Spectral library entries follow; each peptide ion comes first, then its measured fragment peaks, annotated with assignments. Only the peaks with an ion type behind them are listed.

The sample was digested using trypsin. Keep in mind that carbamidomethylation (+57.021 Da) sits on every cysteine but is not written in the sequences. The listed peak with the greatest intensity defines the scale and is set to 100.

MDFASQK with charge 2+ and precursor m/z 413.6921
[84.045:6] = Q-NH3 immonium
[84.082:24] = K-NH3 immonium
[104.053:100] = M immonium
[120.081:28] = F immonium
[129.103:29] = y1-H2O
[130.087:10] = y1-NH3
[147.113:16] = y1
[219.081:24] = a2
[247.075:39] = b2
[257.162:4] = y2-H2O
[258.146:7] = y2-NH3
[275.170:4] = y2
[362.205:26] = y3
[433.241:20] = y4
[580.311:4] = y5
Reliability: near certain, 99%